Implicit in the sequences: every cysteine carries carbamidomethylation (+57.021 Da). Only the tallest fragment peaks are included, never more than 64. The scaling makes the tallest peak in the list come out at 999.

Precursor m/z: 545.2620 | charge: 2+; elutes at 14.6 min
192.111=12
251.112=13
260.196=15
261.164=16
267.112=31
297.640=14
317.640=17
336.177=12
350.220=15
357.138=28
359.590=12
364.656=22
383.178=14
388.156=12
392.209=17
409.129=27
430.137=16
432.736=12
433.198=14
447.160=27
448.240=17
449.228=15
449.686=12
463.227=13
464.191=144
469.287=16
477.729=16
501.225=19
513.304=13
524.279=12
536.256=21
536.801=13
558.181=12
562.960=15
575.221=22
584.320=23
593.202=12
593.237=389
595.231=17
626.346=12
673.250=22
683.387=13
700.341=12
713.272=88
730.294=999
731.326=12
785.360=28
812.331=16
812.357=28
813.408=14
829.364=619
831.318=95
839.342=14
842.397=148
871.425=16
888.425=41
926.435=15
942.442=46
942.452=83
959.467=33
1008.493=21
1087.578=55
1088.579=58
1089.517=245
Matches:
1) FLVHECER (0.98)
Intensity explained: 70%
Bonds covered: 5 of 7
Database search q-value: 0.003
Measured neutral mass: 1088.509 Da
Peak identities: 261.164 is b2, 267.112 is HE internal, 350.220 is LVH internal, 357.138 is y5-NH3 2+, 447.160 is y3-NH3, 464.191 is y3, 536.256 is precursor-H2O 2+, 575.221 is y4-H2O, 593.237 is y4, 713.272 is y5-NH3, 730.294 is y5, 812.331 is y6-NH3, 829.364 is y6, 942.442 is y7, 1089.517 is precursor

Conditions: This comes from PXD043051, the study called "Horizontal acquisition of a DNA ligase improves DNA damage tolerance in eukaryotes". This sample is of Adineta vaga origin. The proteins underwent trypsin digestion. Tandem mass spectra were obtained on timsTOF Pro.